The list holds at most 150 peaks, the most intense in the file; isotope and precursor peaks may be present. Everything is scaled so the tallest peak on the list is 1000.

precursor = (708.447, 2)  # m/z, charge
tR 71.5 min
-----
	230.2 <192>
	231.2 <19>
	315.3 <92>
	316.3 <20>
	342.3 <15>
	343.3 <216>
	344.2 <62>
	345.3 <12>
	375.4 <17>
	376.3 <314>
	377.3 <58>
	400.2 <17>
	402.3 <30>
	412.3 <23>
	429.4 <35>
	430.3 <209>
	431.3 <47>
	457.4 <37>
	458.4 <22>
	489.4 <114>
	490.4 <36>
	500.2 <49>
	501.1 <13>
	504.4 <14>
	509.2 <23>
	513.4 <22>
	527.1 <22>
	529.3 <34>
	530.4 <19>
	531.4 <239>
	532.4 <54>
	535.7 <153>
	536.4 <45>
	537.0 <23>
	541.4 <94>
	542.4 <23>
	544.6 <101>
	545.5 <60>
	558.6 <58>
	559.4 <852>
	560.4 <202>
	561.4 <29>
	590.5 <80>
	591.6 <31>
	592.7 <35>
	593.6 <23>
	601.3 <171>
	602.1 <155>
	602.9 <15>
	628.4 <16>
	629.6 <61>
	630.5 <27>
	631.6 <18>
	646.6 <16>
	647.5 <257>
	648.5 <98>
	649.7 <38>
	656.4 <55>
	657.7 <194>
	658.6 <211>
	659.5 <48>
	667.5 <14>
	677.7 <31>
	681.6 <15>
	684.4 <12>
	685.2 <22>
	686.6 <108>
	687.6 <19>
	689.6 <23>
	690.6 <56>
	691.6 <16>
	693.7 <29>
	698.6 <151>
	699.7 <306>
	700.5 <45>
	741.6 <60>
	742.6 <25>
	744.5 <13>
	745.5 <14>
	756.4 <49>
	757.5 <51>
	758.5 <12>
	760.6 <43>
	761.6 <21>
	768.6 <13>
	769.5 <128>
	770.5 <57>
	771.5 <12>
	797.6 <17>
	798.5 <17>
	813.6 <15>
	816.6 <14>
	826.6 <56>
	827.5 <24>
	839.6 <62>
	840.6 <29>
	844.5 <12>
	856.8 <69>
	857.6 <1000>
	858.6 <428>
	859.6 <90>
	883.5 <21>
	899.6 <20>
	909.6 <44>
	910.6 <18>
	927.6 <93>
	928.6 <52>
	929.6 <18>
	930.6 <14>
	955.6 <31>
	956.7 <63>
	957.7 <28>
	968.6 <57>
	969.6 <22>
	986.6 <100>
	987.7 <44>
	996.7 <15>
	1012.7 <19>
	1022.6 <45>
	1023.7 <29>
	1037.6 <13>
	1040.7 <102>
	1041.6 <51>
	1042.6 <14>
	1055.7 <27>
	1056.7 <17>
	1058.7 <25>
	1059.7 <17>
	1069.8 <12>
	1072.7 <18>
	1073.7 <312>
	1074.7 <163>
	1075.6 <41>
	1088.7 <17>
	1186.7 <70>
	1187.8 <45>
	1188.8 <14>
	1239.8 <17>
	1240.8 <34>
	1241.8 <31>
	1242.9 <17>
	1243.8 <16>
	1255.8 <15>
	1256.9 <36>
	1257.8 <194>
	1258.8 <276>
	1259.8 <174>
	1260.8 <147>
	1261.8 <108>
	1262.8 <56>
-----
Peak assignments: 376.3 = y1 +K[TMT6plex], 489.4 = y2 +I, 590.5 = y3 +T, 647.5 = y4 +G, 760.6 = y5 +L, 857.6 = y6 +P, 986.6 = y7 +E, 1073.7 = y8 +S, 343.3 = b1 +[TMT6plex]-L, 430.3 = b2 +S, 559.4 = b3 +E, 656.4 = b4 +P, 769.5 = b5 +L, 826.6 = b6 +G, 927.6 = b7 +T, 1040.7 = b8 +I, 839.6 = y6-H2O, 968.6 = y7-H2O, 1055.7 = y8-H2O, 412.3 = b2-H2O, 541.4 = b3-H2O, 909.6 = b7-H2O, 1022.6 = b8-H2O, 315.3 = a1, 402.3 = a2, 531.4 = a3, 741.6 = a5, 699.7 = prec-H2O++, 377.3 = y1 isotope, 431.3 = b2 isotope, 490.4 = y2 isotope, 560.4 = b3 isotope, 591.6 = y3 isotope, 648.5 = y4 isotope, 761.6 = y5 isotope, 770.5 = b5 isotope, 827.5 = b6 isotope, 858.6 = y6 isotope, 910.6 = b7-H2O isotope, 928.6 = b7 isotope, 987.7 = y7 isotope, 1023.7 = b8-H2O isotope, 1041.6 = b8 isotope, 1074.7 = y8 isotope
Putative peptide: [TMT6plex]-LSEPLGTIK[TMT6plex] [99%]
PTMs: a TMT 6/10/11-plex tag on the N-terminus and a TMT 6/10/11-plex tag on K9; Chemical formula: C59[13C]8H116N12[15N]2O18; Calculated mass: 1414.8801 Da; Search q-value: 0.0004; From protein: Sigma-24 (FecI-like) (Synpcc7942_2004, Q31LN5); Residues: 169-177; Organism: Synechococcus elongatus; Stretches of unproven order: none

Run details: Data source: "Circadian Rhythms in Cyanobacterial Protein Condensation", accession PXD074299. Source organism: Synechococcus elongatus PCC 7942 = FACHB-805. Experimental condition: strain: PCC 7942; time: dusk; extract: soluble supernatant fraction. Proteolytic enzyme: trypsin. Tandem mass spectra were obtained on Orbitrap Fusion Lumos by means of CID fragmentation. Fragments were measured at unit resolution, so match them within 0.5 m/z.